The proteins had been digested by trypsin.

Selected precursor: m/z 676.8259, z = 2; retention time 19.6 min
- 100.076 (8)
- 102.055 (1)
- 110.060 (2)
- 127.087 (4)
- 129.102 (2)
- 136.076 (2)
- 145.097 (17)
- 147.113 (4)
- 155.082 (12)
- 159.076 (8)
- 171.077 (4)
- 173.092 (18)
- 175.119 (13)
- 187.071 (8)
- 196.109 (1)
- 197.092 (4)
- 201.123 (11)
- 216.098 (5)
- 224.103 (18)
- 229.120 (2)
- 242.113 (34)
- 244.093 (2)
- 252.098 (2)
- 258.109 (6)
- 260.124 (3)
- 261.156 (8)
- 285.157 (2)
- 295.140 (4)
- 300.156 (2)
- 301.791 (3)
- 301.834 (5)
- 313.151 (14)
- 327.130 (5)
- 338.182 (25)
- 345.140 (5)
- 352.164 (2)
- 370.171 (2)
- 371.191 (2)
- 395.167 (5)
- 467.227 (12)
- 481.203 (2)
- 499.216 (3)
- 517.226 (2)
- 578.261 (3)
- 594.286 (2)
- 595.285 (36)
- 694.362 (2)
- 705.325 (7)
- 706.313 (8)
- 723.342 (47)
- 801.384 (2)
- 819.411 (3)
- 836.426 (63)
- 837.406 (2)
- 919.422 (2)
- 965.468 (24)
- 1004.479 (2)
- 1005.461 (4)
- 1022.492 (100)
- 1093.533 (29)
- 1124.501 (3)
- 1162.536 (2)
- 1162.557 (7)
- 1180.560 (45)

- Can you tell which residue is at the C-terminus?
  Residue: arginine (R).

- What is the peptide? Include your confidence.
  * ATSAGELQQEYR - firm

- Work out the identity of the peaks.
  1022.492 = y8 | 836.426 = y6 | 723.342 = y5 | 1180.560 = y10 | 595.285 = y4 | 242.113 = b3-H2O | 1093.533 = y9 | 338.182 = y2 | 965.468 = y7 | 173.092 = b2 | 145.097 = a2 | 313.151 = b4-H2O | 175.119 = y1 | 155.082 = b2-H2O | 467.227 = y3 | 159.076 = int(SA) | 187.071 = int(GE) | 706.313 = y5-NH3 | 705.325 = y5-H2O | 1162.557 = y10-H2O | 258.109 = int(QE) | 216.098 = int(SAG) | 345.140 = int(SAGE) | 1005.461 = y8-NH3 | 260.124 = b3 | 578.261 = y4-NH3 | 499.216 = b6-H2O | 300.156 = int(GEL) | 370.171 = b5-H2O | 371.191 = int(ELQ) | 1004.479 = y8-H2O | 517.226 = b6 | 136.076 = immonium Y | 102.055 = immonium E

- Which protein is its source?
  Uncharacterized protein (SMACR_07473, A0A8S8ZDB3), residues 21 to 32.

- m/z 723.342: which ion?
  m/z 723.342, ion y5, the last 5 residues (QQEYR), charge 1+.

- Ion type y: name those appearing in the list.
  y1, y2, y3, y4, y5, y6, y7, y8, y9 and y10.